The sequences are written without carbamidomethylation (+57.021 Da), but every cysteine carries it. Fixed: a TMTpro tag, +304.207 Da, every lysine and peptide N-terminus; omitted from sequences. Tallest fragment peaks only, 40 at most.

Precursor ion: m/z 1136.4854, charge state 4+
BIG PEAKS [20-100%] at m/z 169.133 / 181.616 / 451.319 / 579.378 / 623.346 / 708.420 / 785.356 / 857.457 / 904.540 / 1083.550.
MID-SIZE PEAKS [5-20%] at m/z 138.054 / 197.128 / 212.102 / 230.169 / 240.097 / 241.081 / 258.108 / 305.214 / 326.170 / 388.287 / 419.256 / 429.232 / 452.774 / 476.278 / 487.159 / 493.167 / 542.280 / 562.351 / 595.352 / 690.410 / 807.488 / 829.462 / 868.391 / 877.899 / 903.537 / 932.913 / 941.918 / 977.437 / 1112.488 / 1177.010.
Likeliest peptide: NGFPHPEPDCNPSEAAS[Phospho]EES[Phospho]NS[Phospho]EIEQEIPVEQK (0.55) / NGFPHPEPDCNPS[Phospho]EAAS[Phospho]EESNS[Phospho]EIEQEIPVEQK (0.10) / NGFPHPEPDCNPS[Phospho]EAAS[Phospho]EES[Phospho]NSEIEQEIPVEQK (0.10) / NGFPHPEPDCNPS[Phospho]EAASEES[Phospho]NS[Phospho]EIEQEIPVEQK (0.10) / something else (0.15)
The site of the modification is ambiguous.
Observed mass: 4541.912 Da
Annotated peaks, assuming the first:
internal PV-CO: 169.133
internal PV: 197.128
internal NP: 212.102
internal EQ-H2O: 240.097
internal EQ: 258.108
intact tag: 305.214
internal PVE: 326.170
b1: 419.256
b5++: 429.232
y1: 451.319
y5++: 452.774
b2: 476.278
internal PDCN: 487.159
b7++: 542.280
y2-NH3: 562.351
y2: 579.378
a3: 595.352
b3: 623.346
y3-H2O: 690.410
y3: 708.420
b11++: 785.356
y4: 807.488
a5: 829.462
b5: 857.457
b13-H2O++: 868.391
y5: 904.540
b14-H2O++: 932.913
b14++: 941.918
b15++: 977.437
b7: 1083.550

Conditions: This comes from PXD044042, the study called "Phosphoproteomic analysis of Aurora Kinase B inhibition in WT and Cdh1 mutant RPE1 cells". The sample derives from Homo sapiens. Sample conditions: strain: RPE1; material: cells; tmt mix: wild type and Cdh1 mutant, barasertib and untreated. The digestion used trypsin. Fragmentation was carried out by HCD, with Orbitrap Eclipse as the instrument.